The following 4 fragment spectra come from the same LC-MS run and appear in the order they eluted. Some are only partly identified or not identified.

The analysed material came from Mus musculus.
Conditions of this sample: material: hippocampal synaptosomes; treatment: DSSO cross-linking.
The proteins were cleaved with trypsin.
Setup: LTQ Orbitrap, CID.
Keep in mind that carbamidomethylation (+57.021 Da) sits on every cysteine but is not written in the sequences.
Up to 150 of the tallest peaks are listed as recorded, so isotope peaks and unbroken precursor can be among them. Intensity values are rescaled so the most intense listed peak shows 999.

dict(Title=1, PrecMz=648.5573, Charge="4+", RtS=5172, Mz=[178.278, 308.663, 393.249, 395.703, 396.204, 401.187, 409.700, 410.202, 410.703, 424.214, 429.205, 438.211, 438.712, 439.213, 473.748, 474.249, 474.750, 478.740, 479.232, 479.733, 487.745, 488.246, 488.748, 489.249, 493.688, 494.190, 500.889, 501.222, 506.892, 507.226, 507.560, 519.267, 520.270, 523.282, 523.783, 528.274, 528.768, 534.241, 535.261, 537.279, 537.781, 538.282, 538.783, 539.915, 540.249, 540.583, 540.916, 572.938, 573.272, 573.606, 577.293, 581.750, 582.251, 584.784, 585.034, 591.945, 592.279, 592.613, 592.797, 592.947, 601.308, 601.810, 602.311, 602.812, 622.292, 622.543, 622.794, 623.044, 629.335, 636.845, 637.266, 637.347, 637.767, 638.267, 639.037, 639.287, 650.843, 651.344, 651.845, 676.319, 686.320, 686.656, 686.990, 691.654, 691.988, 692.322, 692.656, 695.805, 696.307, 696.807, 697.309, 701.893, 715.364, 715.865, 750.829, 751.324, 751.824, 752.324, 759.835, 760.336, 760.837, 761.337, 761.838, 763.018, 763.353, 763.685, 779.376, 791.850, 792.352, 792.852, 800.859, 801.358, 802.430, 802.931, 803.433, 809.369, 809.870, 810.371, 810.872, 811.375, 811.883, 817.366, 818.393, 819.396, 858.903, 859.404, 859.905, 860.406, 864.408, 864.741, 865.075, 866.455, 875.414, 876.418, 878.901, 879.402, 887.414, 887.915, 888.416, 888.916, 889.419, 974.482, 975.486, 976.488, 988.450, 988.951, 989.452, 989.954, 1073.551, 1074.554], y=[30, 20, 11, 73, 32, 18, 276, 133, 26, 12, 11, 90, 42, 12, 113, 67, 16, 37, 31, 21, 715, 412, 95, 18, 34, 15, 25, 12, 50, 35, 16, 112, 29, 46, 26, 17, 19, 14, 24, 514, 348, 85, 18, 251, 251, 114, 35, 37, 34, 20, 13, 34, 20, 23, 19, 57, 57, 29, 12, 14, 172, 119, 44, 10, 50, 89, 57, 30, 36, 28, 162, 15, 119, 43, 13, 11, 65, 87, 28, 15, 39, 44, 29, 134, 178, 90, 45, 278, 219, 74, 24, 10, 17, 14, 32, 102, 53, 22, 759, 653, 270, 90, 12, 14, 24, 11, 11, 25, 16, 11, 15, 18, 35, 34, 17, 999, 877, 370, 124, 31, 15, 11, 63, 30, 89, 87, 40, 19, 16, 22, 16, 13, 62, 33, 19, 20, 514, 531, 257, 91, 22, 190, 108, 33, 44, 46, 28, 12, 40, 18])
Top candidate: ARQYPW[Oxidation]GVVQVENENHCDFVK
Assignment confidence: 90%
Other possibilities: none in contention
Modifications: oxidation on W6 | Monoisotopic mass: 2590.2023 Da | Explained intensity: 90% | Cleavages seen: 10 of 20 | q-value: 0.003 | Neutral mass: 2590.200 Da | Order taken from the database: A1-Y4, N13-D18, F19-K21
Assignments: y3 = 393.249; y9++ = 581.750; y11++ = 695.805; y12++ = 759.835; y12+++ = 506.892; y13++ = 809.369; y13+++ = 539.915; y14++ = 858.903; y14+++ = 572.938; y15++ = 887.414; y15+++ = 591.945; y16++ = 988.450; y17+++ = 691.654; b4 = 519.267; b5++ = 308.663; b6 = 818.393; b6++ = 409.700; b7 = 875.414; b7++ = 438.211; b8 = 974.482; b8++ = 487.745; b9 = 1073.551; b9++ = 537.279; b10++ = 601.308; b11++ = 650.843; b12++ = 715.364; y10-H2O++ = 637.266; y12-H2O++ = 750.829; y12-NH3++ = 751.324; y13-NH3++ = 800.859; y15-NH3++ = 878.901; b6-NH3++ = 401.187; b7-H2O++ = 429.205; b8-H2O++ = 478.740; b8-NH3++ = 479.232; b9-H2O++ = 528.274; b9-NH3++ = 528.768; b10-NH3++ = 592.797; p+++ = 864.408; b6++ M+1 = 410.202; b6++ M+2 = 410.703; b7++ M+1 = 438.712; b7++ M+2 = 439.213; b8-NH3++ M+1 = 479.733; b8++ M+1 = 488.246; b8++ M+2 = 488.748; b8++ M+3 = 489.249; y12+++ M+1 = 507.226; y12+++ M+2 = 507.560; b4 M+1 = 520.270; b9++ M+1 = 537.781; b9++ M+2 = 538.282; b9++ M+3 = 538.783; y13+++ M+1 = 540.249; y13+++ M+2 = 540.583; y13+++ M+3 = 540.916; y14+++ M+1 = 573.272; y14+++ M+2 = 573.606; y9++ M+1 = 582.251; y15+++ M+1 = 592.279; y15+++ M+2 = 592.613; y15+++ M+3 = 592.947; b10++ M+1 = 601.810; b10++ M+2 = 602.311; b10++ M+3 = 602.812; y10-H2O++ M+1 = 637.767; y10-H2O++ M+2 = 638.267; b11++ M+1 = 651.344; b11++ M+2 = 651.845; y17+++ M+1 = 691.988; y17+++ M+2 = 692.322; y17+++ M+3 = 692.656; y11++ M+1 = 696.307; y11++ M+2 = 696.807; y11++ M+3 = 697.309; b12++ M+1 = 715.865; y12-NH3++ M+1 = 751.824; y12-NH3++ M+2 = 752.324; y12++ M+1 = 760.336; y12++ M+2 = 760.837; y12++ M+3 = 761.337; y13-NH3++ M+1 = 801.358; y13++ M+1 = 809.870; y13++ M+2 = 810.371; y13++ M+3 = 810.872; b6 M+1 = 819.396; y14++ M+1 = 859.404; y14++ M+2 = 859.905; y14++ M+3 = 860.406; p+++ M+1 = 864.741; p+++ M+2 = 865.075; b7 M+1 = 876.418; y15-NH3++ M+1 = 879.402; y15++ M+1 = 887.915; y15++ M+2 = 888.416; y15++ M+3 = 888.916; b8 M+1 = 975.486; b8 M+2 = 976.488; y16++ M+1 = 988.951; y16++ M+2 = 989.452; y16++ M+3 = 989.954; b9 M+1 = 1074.554

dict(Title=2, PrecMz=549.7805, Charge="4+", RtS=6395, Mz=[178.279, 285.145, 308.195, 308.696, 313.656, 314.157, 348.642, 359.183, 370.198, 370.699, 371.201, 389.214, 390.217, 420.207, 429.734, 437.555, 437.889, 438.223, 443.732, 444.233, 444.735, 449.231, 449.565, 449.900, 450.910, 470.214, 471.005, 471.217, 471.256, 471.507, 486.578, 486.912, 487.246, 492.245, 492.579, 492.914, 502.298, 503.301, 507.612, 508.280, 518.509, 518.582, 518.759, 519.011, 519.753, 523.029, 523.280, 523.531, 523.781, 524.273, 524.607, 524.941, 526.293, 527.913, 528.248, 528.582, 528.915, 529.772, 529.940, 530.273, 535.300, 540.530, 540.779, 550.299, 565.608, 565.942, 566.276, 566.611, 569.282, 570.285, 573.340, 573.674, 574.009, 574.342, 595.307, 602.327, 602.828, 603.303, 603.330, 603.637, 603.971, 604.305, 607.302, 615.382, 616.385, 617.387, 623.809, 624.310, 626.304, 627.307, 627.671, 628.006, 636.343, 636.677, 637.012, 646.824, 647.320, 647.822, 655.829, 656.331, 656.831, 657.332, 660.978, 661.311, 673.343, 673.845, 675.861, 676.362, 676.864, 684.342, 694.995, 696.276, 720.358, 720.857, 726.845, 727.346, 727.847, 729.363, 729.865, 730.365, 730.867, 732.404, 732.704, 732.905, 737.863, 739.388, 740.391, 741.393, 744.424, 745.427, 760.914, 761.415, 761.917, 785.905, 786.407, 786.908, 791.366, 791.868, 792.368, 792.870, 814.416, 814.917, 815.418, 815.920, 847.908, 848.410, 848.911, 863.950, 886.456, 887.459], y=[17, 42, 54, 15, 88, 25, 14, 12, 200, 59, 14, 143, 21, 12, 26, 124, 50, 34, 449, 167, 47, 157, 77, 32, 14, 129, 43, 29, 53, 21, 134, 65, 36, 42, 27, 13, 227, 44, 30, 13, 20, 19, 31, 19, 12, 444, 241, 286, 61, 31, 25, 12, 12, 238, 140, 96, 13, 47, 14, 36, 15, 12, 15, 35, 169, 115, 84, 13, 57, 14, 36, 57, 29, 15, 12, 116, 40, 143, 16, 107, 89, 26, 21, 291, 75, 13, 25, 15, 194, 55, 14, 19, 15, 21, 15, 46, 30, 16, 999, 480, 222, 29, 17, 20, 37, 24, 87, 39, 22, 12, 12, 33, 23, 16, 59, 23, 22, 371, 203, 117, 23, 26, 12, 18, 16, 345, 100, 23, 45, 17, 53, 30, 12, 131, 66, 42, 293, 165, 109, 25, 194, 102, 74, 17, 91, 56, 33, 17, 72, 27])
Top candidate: HGFQVGLFP[Oxidation]GHCVELINQK
Assignment confidence: 50%
Other possibilities: HGFQVGLFPGH[Oxidation]CVELINQK (confidence 20%)
Same sequence; the site is what is uncertain.
Neutral mass: 2195.093 Da
Assignments for the leading candidate: y3 = 389.214; y4 = 502.298; y5 = 615.382; y5++ = 308.195; y6 = 744.424; y11++ = 655.829; y11+++ = 437.555; y12++ = 729.363; y12+++ = 486.578; y13++ = 785.905; y13+++ = 524.273; y14++ = 814.416; y15++ = 863.950; b4 = 470.214; b5 = 569.282; b5++ = 285.145; b6 = 626.304; b6++ = 313.656; b7 = 739.388; b7++ = 370.198; b8 = 886.456; b8++ = 443.732; b13++ = 726.845; b14++ = 791.366; b14+++ = 527.913; b15++ = 847.908; b15+++ = 565.608; b16+++ = 603.303; y3-H2O = 371.201; y11-H2O++ = 646.824; y12-H2O++ = 720.358; p+++ = 732.704; internal P[Oxidation]GHCVE = 696.276; y5++ M+1 = 308.696; b6++ M+1 = 314.157; b7++ M+1 = 370.699; y3 M+1 = 390.217; y11+++ M+1 = 437.889; y11+++ M+2 = 438.223; b8++ M+1 = 444.233; b8++ M+2 = 444.735; b4 M+1 = 471.217; y12+++ M+1 = 486.912; y12+++ M+2 = 487.246; y4 M+1 = 503.301; y13+++ M+1 = 524.607; y13+++ M+2 = 524.941; b14+++ M+1 = 528.248; b14+++ M+2 = 528.582; b14+++ M+3 = 528.915; b15+++ M+1 = 565.942; b15+++ M+2 = 566.276; b15+++ M+3 = 566.611; b5 M+1 = 570.285; b16+++ M+1 = 603.637; b16+++ M+2 = 603.971; b16+++ M+3 = 604.305; y5 M+1 = 616.385; y5 M+2 = 617.387; b6 M+1 = 627.307; y11-H2O++ M+1 = 647.320; y11-H2O++ M+2 = 647.822; y11++ M+1 = 656.331; y11++ M+2 = 656.831; y11++ M+3 = 657.332; y12-H2O++ M+1 = 720.857; b13++ M+1 = 727.346; b13++ M+2 = 727.847; y12++ M+1 = 729.865; y12++ M+2 = 730.365; y12++ M+3 = 730.867; b7 M+1 = 740.391; b7 M+2 = 741.393; y6 M+1 = 745.427; y13++ M+1 = 786.407; y13++ M+2 = 786.908; b14++ M+1 = 791.868; b14++ M+2 = 792.368; b14++ M+3 = 792.870; y14++ M+1 = 814.917; y14++ M+2 = 815.418; y14++ M+3 = 815.920; b15++ M+1 = 848.410; b15++ M+2 = 848.911; b8 M+1 = 887.459

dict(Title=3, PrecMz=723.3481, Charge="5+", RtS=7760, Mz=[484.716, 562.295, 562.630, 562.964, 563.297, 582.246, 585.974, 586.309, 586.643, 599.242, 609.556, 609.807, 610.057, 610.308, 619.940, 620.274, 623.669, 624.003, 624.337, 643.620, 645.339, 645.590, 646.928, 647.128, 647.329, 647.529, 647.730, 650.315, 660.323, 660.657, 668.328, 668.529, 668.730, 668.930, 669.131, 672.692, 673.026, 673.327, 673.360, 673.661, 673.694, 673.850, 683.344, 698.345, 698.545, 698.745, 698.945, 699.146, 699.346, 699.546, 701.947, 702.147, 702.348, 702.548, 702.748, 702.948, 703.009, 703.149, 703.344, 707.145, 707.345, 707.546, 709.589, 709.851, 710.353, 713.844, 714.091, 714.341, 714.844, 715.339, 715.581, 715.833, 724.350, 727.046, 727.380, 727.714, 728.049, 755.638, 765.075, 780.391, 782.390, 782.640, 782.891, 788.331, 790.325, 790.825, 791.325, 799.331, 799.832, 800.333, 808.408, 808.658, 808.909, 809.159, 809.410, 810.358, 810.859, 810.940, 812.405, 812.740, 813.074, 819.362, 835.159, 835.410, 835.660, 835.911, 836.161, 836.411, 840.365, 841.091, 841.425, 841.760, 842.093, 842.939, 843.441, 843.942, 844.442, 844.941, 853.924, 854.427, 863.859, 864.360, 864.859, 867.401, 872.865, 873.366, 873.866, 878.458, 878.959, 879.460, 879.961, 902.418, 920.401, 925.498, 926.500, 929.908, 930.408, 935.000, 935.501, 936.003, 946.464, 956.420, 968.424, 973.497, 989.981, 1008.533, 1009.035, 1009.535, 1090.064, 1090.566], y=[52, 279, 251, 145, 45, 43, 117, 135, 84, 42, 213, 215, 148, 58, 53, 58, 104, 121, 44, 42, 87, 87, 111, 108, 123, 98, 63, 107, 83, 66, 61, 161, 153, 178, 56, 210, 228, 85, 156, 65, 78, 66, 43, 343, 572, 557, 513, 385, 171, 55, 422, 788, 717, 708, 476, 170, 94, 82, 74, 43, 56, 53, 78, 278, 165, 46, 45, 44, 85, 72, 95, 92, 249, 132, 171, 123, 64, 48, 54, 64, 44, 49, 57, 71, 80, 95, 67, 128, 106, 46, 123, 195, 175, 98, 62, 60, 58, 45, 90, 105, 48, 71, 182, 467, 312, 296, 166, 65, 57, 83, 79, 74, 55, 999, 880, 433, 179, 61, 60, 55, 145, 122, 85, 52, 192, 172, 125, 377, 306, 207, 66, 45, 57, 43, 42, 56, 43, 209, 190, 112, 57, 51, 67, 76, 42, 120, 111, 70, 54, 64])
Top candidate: not identified
Neutral mass: 3611.704 Da

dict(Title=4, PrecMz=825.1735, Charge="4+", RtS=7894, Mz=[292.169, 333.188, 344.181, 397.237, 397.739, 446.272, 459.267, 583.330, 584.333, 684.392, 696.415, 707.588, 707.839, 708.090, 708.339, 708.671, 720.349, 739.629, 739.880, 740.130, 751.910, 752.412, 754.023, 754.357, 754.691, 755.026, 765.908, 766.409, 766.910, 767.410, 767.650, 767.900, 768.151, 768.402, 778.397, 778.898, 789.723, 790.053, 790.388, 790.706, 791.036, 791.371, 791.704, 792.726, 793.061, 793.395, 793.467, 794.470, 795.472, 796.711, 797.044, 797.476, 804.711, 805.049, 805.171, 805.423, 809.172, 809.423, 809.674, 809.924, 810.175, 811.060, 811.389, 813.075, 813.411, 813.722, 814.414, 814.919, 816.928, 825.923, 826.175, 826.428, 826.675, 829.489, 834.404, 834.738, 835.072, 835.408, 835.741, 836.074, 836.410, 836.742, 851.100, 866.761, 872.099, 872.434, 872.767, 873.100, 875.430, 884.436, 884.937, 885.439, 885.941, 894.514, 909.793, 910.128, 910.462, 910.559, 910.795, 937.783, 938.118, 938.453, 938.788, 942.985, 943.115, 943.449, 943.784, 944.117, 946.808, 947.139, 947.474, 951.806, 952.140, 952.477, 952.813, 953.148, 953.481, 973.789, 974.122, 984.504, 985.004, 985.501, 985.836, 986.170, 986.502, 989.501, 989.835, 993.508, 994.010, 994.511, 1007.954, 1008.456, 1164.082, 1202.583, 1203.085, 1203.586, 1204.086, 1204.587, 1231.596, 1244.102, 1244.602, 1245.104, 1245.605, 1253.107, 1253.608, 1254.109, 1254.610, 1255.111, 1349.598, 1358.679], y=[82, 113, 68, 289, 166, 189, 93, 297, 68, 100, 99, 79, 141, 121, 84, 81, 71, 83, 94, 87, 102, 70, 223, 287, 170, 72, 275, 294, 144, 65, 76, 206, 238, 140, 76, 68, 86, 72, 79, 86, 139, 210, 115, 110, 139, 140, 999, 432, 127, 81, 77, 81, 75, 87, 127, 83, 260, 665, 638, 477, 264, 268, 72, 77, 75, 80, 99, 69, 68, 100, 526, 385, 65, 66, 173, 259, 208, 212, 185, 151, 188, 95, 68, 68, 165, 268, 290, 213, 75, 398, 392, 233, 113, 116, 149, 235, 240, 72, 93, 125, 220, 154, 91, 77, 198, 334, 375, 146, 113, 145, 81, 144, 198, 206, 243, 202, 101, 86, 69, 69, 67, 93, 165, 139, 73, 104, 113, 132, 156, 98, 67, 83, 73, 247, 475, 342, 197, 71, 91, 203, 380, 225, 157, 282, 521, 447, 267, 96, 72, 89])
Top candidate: TEIVQLLLQHM[Oxidation]AHPDAATTN[Ammonia-loss]GYTPLHISAR
Assignment confidence: 55%
Other possibilities: TEIVQLLLQHMAH[Oxidation]PDAATTN[Ammonia-loss]GYTPLHISAR (confidence 5%); TEIVQLLLQH[Oxidation]MAHPDAATTN[Ammonia-loss]GYTPLHISAR (confidence 5%)
Same sequence; the site is what is uncertain.
Neutral mass: 3296.665 Da
Assignments for the leading candidate: y3 = 333.188; y4 = 446.272; y5 = 583.330; y5++ = 292.169; y6 = 696.415; y7 = 793.467; y7++ = 397.237; y8 = 894.514; y15++ = 778.397; y17++ = 884.436; y21+++ = 754.023; y22+++ = 796.711; y23+++ = 834.404; y24+++ = 872.099; y25+++ = 909.793; y27+++ = 985.501; y28++++ = 767.650; b3 = 344.181; b6 = 684.392; b7 = 797.476; b8 = 910.559; b13++ = 765.908; b17++ = 942.985; b18++ = 993.508; b22++ = 1202.583; b23++ = 1253.107; y17-H2O++ = 875.430; b14-H2O++ = 805.423; b18-H2O++ = 984.504; b23-H2O++ = 1244.102; b23-NH3++ = 1244.602; p-CH4SO++++ = 809.172; y7++ M+1 = 397.739; y5 M+1 = 584.333; y21+++ M+1 = 754.357; y21+++ M+2 = 754.691; y21+++ M+3 = 755.026; b13++ M+1 = 766.409; b13++ M+2 = 766.910; b13++ M+3 = 767.410; y28++++ M+1 = 767.900; y28++++ M+2 = 768.151; y28++++ M+3 = 768.402; y15++ M+1 = 778.898; y7 M+1 = 794.470; y7 M+2 = 795.472; y22+++ M+1 = 797.044; p-CH4SO++++ M+1 = 809.423; p-CH4SO++++ M+2 = 809.674; p-CH4SO++++ M+3 = 809.924; y23+++ M+1 = 834.738; y23+++ M+2 = 835.072; y23+++ M+3 = 835.408; y24+++ M+1 = 872.434; y24+++ M+2 = 872.767; y24+++ M+3 = 873.100; y17++ M+1 = 884.937; y17++ M+2 = 885.439; y17++ M+3 = 885.941; y25+++ M+1 = 910.128; y25+++ M+2 = 910.462; y25+++ M+3 = 910.795; b18-H2O++ M+1 = 985.004; y27+++ M+1 = 985.836; y27+++ M+2 = 986.170; y27+++ M+3 = 986.502; b18++ M+1 = 994.010; b18++ M+2 = 994.511; b22++ M+1 = 1203.085; b22++ M+2 = 1203.586; b22++ M+3 = 1204.086; b23-NH3++ M+1 = 1245.104; b23-NH3++ M+2 = 1245.605; b23++ M+1 = 1253.608; b23++ M+2 = 1254.109; b23++ M+3 = 1254.610